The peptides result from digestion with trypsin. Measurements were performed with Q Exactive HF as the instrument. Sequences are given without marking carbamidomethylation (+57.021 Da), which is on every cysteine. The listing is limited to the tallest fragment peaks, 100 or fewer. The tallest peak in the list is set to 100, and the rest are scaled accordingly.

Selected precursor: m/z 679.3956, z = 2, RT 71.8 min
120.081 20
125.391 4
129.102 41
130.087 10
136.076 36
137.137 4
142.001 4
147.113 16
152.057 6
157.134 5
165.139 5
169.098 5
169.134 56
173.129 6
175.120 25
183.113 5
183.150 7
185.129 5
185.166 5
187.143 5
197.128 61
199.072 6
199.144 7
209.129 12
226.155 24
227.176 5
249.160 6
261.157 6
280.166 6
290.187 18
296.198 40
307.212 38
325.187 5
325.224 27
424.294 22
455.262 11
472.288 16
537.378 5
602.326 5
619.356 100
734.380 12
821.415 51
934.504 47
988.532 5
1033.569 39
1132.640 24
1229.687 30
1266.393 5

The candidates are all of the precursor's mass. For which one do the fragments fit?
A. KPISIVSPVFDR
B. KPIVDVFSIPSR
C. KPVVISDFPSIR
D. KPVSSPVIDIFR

The answer is C. A count of matched b and y ions gives 4 for A, 5 for B, 13 for C and 6 for D.

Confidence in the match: 0.99
What each peak is: 120.081 [imm(F)]; 169.134 [int PV-CO]; 175.120 [y1]; 197.128 [int PV]; 199.144 [int VV]; 209.129 [b2-NH3]; 226.155 [b2]; 296.198 [int PVV]; 307.212 [b3-H2O]; 325.224 [b3]; 424.294 [b4]; 455.262 [y4-NH3]; 472.288 [y4]; 537.378 [b5]; 602.326 [y5-NH3]; 619.356 [y5]; 734.380 [y6]; 821.415 [y7]; 934.504 [y8]; 1033.569 [y9]; 1132.640 [y10]; 1229.687 [y11]